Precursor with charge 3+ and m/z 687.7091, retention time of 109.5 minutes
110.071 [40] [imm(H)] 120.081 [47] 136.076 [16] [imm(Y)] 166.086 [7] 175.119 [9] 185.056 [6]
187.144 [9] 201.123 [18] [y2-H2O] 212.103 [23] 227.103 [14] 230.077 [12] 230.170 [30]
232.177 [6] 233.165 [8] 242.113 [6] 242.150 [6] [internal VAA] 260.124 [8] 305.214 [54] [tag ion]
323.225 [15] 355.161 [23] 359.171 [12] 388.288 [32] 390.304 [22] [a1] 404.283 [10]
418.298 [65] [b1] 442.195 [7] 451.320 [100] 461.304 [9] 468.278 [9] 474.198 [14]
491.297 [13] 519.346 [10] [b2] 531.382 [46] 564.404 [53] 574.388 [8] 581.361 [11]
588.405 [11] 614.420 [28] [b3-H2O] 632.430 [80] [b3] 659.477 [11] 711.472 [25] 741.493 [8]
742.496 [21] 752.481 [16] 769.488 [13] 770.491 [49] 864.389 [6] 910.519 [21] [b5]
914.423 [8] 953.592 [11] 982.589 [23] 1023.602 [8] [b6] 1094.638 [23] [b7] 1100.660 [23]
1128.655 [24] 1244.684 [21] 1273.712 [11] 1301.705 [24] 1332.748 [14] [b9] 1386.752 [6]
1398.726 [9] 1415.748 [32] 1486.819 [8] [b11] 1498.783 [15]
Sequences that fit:
1. (+304.21)-LTLYDIAHTPGVAADLS (prob. 0.99)
Elemental formula: C87[13C]7H150N20[15N]2O29
Monoisotopic mass: 2060.1115 Da
Mass error: -2.9 ppm
Explained intensity: 31%
Bonds covered: 8 of 16
Source protein: Malate dehydrogenase, mitochondrial (Mdh2, P08249)
Specificity: one end was not made by the enzyme
Stretches of unproven order: Y4-D5, H8-T9, P10-G11, V12-S17

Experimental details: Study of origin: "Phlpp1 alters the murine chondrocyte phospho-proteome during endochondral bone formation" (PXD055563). Sample origin: Mus musculus. Conditions of this sample: material: chondrocytes; extract: total protein (unenriched); fraction: 08. Digestion protease: trypsin. The measurements were made on Orbitrap Fusion Lumos.